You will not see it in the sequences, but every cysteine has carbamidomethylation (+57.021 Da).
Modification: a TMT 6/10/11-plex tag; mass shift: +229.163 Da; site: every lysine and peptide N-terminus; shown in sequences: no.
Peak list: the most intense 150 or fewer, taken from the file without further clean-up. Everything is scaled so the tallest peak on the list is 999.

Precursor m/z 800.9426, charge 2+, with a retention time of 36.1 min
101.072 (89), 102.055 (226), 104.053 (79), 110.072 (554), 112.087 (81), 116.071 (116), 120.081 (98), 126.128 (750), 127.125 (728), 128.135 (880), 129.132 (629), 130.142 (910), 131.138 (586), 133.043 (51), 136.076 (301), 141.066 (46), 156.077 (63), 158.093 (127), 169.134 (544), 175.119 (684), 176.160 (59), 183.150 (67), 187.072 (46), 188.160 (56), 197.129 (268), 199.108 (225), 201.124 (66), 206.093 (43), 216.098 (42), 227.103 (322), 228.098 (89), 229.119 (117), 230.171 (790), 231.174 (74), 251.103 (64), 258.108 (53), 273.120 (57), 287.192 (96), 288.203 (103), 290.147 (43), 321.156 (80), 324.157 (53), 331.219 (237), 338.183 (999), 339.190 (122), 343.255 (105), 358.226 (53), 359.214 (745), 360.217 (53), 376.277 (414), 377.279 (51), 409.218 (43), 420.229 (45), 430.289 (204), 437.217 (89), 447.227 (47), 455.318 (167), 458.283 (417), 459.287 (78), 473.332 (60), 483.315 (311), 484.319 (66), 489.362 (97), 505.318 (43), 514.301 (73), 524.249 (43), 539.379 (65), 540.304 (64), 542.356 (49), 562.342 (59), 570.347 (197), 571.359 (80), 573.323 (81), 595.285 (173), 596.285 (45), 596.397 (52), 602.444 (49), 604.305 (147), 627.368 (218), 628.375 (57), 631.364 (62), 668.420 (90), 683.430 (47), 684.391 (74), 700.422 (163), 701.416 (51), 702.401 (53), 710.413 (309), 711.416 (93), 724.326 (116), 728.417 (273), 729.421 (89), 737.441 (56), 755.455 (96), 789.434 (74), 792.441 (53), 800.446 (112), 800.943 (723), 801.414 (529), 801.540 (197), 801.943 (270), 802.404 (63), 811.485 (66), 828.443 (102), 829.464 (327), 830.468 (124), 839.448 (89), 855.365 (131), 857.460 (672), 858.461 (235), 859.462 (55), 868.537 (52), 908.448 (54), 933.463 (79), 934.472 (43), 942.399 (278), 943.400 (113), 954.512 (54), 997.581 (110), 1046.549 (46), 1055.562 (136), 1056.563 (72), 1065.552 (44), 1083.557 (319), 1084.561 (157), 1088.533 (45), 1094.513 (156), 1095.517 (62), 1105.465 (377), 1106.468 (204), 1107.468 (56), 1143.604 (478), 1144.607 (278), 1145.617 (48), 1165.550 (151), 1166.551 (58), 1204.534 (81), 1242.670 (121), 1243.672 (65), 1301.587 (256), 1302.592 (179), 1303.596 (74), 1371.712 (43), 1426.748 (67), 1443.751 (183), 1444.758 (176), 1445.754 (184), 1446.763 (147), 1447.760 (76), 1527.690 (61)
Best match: EVPISLEVSQDR
Posterior probability: 99%
Modifications: only the fixed ones
Molecular formula: C66[13C]4H118N17[15N]O24
Theoretical neutral mass: 1599.8671 Da
Precursor mass error: +2.2 ppm
Share of listed intensity explained: 41%
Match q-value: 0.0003
Source protein: Synemin (SYNM, O15061)
Measured neutral mass: 1599.871 Da
Residues the ladder does not order: V8-Q10
Assigned peaks:
  101.072 immonium Q
  102.055 immonium E
  112.087 immonium R-NH3
  126.128 tag reporter
  127.125 tag reporter
  128.135 tag reporter
  129.132 tag reporter
  130.142 tag reporter
  131.138 tag reporter
  158.093 y1-NH3
  175.119 y1
  230.171 cleaved tag
  231.174 cleaved tag M+1
  273.120 y2-NH3
  290.147 y2
  331.219 a1
  359.214 b1
  360.217 b1 M+1
  430.289 a2
  458.283 b2
  459.287 b2 M+1
  540.304 internal-PISLE
  604.305 y5
  668.420 b4
  737.441 b5-H2O
  755.455 b5
  800.943 parent^2
  868.537 b6
  933.463 y8
  934.472 y8 M+1
  997.581 b7
  1046.549 y9
  1143.604 y10
  1144.607 y10 M+1
  1145.617 y10 M+2
  1242.670 y11
  1243.672 y11 M+1

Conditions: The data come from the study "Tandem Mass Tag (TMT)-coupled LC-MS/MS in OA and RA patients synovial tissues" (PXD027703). organism=Homo sapiens. Conditions of this sample: run type: fraction series; material: synovial tissue; mixed groups: rheumatoid arthritis pools and osteoarthritis pools; extract: high pH reversed-phase peptide fraction. Digestion of the proteins employed trypsin. Run on Q Exactive, fragmented with HCD.